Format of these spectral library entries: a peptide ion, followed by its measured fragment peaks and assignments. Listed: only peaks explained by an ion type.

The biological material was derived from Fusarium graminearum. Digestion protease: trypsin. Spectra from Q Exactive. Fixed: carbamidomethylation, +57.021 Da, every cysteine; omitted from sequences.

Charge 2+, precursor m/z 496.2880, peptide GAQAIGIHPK
-----
70.066, 24.0 imm P
84.045, 31.0 imm Q-NH3
84.082, 29.2 imm K-NH3
86.097, 49.3 imm L/I
101.072, 100.0 a2
110.072, 41.1 imm H
129.067, 36.6 b2
129.103, 34.9 y1-H2O
130.087, 19.8 y1-NH3
147.113, 29.7 y1
200.103, 10.9 int. AQ
244.167, 42.6 y2
257.124, 35.0 b3
308.172, 21.4 int. GIH
328.163, 24.2 b4
363.216, 9.6 y3-H2O
381.225, 21.3 y3
421.256, 13.1 int. IGIH
551.331, 40.5 y5
664.415, 26.0 y6
735.451, 29.9 y7
846.485, 8.2 y8-NH3
-----
Reliability: 99%

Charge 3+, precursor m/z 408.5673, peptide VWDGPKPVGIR
-----
86.097, 21.8 imm L/I
127.087, 57.7 int. GP-CO
155.082, 13.2 int. GP
159.092, 25.8 imm W
175.120, 26.1 y1
226.155, 25.4 int. PK
258.161, 11.2 a2
271.177, 9.2 y5^2
283.178, 8.7 int. GPK
286.155, 5.1 b2
288.203, 5.0 y2
345.226, 11.8 y3
412.262, 38.8 y8^2
444.293, 8.2 y4
461.266, 4.4 y9-NH3^2
469.775, 26.5 y9^2
524.321, 4.2 y5-NH3
541.348, 100.0 y5
553.812, 4.7 y10-H2O^2
554.307, 8.8 y10-NH3^2
562.815, 23.0 y10^2
669.440, 9.2 y6
823.517, 11.6 y8
-----
Reliability: 99%

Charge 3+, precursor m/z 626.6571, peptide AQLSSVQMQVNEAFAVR
-----
175.119, 16.7 y1
183.077, 23.6 b2-NH3
200.104, 59.4 b2
200.140, 5.8 int. VQ-CO
228.135, 10.9 int. VQ
244.093, 8.3 int. NE
260.107, 15.6 int. QM
313.188, 14.0 b3
315.167, 7.2 int. SVQ
345.225, 15.2 y3
400.220, 7.0 b4
402.200, 5.5 int. SSVQ
469.239, 6.8 b5-H2O
492.295, 30.8 y4
563.332, 50.7 y5
568.311, 9.9 b6-H2O
586.324, 8.8 b6
674.363, 6.2 y6-H2O
692.376, 32.5 y6
714.383, 16.0 b7
789.396, 12.6 y7-NH3
806.417, 100.0 y7
845.418, 5.9 b8
888.461, 5.8 y8-NH3
905.487, 61.0 y8
1016.522, 16.0 y9-NH3
1033.547, 29.2 y9
1147.556, 6.1 y10-NH3
1164.584, 23.0 y10
1275.617, 5.8 y11-NH3
1292.643, 10.3 y11
-----
Reliability: 99%